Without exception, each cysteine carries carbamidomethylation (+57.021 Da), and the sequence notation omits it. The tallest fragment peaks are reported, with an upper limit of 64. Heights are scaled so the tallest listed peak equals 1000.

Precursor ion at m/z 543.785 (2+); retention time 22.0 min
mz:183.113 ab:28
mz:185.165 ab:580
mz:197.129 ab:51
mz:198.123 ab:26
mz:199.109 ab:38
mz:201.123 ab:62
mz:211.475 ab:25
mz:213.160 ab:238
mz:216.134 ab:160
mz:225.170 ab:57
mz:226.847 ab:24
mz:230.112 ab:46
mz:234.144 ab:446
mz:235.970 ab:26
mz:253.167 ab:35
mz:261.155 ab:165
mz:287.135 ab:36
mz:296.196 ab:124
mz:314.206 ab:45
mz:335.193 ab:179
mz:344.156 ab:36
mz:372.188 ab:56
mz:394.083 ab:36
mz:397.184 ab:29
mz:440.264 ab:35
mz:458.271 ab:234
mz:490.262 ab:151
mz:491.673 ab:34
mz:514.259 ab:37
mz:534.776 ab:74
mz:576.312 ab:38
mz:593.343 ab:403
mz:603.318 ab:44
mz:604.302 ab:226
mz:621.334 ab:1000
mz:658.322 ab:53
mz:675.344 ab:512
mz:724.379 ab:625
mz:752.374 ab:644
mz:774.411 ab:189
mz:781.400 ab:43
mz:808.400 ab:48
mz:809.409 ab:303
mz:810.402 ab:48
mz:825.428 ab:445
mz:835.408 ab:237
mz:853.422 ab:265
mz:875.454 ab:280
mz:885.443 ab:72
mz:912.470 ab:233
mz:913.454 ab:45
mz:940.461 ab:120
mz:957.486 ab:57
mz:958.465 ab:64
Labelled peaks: y2-H2O at 216.134; y2 at 234.144; b2-NH3 at 253.167; y3 at 335.193; b4-H2O at 440.264; b4 at 458.271; precursor-H2O(2+) at 534.776; a5 at 593.343; b5-H2O at 603.318; b5-NH3 at 604.302; b5 at 621.334; a6 at 724.379; b6 at 752.374; a7 at 825.428; b7-H2O at 835.408; b7 at 853.422; b8 at 940.461
Top candidate: RLTSYMTSK (confidence 0.99)
Molecular formula: C46H79N13O15S | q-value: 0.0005 | From protein: Uncharacterized protein (LMXM_04_0630, E9AK46) | Residues: 107-115 | Taxon: Leishmania mexicana
Apparently also in the isolation window: VLTVANTQNK [z=2] - b2 at 213.160; y2 at 261.155; b3 at 314.206; y4 at 490.262; y6 at 675.344; y7 at 774.411; y8 at 875.454

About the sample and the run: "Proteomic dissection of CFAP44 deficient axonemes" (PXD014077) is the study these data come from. The sample is from Leishmania mexicana MHOM/GT/2001/U1103. Promastigotes extracted with 1% octylglucoside, then 1M NaCl; flagellar skeletons purified by sucrose gradient centrifugation; FASP tryptic digestion; LC-MS/MS on Q Exactive; label-free quantitation (SINQ). Sample conditions: strain: MHOM/GT/2001/U1103 Cas9 T7; material: flagellar skeletons (axonemes) of promastigotes; genotype: parental (Cas9 T7); extract: detergent- and salt-insoluble flagellar skeleton fraction. Proteins were subjected to digestion with trypsin. Measured on Q Exactive (HCD).